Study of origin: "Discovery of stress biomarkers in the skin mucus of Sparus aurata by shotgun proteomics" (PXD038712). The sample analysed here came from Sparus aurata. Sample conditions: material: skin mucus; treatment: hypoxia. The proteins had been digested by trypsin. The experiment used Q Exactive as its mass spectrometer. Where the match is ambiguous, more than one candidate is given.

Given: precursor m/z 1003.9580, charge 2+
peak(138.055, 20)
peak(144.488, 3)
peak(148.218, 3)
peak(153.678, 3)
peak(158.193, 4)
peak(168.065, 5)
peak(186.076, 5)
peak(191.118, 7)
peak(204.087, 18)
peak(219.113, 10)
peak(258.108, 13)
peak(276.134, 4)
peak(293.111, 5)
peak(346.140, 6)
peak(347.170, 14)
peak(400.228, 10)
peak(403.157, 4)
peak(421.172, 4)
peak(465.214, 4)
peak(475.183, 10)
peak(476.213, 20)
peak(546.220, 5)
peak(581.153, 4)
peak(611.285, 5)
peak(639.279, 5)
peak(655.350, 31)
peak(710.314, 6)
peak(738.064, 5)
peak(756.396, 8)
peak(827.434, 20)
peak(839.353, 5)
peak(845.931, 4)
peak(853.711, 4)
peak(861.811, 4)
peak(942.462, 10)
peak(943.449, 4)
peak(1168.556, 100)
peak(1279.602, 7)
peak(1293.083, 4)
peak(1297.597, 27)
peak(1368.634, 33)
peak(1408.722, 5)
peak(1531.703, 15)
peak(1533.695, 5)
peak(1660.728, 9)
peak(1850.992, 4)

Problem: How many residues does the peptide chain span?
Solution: It has 18 residues.

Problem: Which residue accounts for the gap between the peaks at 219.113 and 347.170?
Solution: The two peaks differ by 128.057; this matches glutamine (Q), residue mass 128.059.

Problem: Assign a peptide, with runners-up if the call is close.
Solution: {"AFQEYAEPEDATPASPQR": 0.99}

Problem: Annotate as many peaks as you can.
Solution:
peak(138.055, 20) [n/a]
peak(144.488, 3) [n/a]
peak(148.218, 3) [n/a]
peak(153.678, 3) [n/a]
peak(158.193, 4) [n/a]
peak(168.065, 5) [n/a]
peak(186.076, 5) [n/a]
peak(191.118, 7) [a2]
peak(204.087, 18) [n/a]
peak(219.113, 10) [b2]
peak(258.108, 13) [int QE]
peak(276.134, 4) [int FQ]
peak(293.111, 5) [int EY]
peak(346.140, 6) [n/a]
peak(347.170, 14) [b3]
peak(400.228, 10) [y3]
peak(403.157, 4) [int QEY-H2O]
peak(421.172, 4) [int QEY]
peak(465.214, 4) [n/a]
peak(475.183, 10) [n/a]
peak(476.213, 20) [b4]
peak(546.220, 5) [n/a]
peak(581.153, 4) [n/a]
peak(611.285, 5) [a5]
peak(639.279, 5) [b5]
peak(655.350, 31) [y6]
peak(710.314, 6) [b6]
peak(738.064, 5) [n/a]
peak(756.396, 8) [y7]
peak(827.434, 20) [y8]
peak(839.353, 5) [b7]
peak(845.931, 4) [n/a]
peak(853.711, 4) [n/a]
peak(861.811, 4) [n/a]
peak(942.462, 10) [y9]
peak(943.449, 4) [n/a]
peak(1168.556, 100) [y11]
peak(1279.602, 7) [n/a]
peak(1293.083, 4) [n/a]
peak(1297.597, 27) [y12]
peak(1368.634, 33) [y13]
peak(1408.722, 5) [n/a]
peak(1531.703, 15) [y14]
peak(1533.695, 5) [n/a]
peak(1660.728, 9) [y15]
peak(1850.992, 4) [n/a]

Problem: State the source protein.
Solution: Dynein light intermediate chain (DYNC1LI2, A0A671TMC1), residues 173 to 190.

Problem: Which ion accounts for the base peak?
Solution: Peak at m/z 1168.556, assigned y11: the last 11 residues (PEDATPASPQR), charge 1+.

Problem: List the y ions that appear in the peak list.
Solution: y3, y6, y7, y8, y9, y11, y12, y13, y14 and y15.

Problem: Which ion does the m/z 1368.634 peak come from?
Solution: m/z 1368.634 is labelled y13, which refers to the last 13 residues (AEPEDATPASPQR), charge 1+.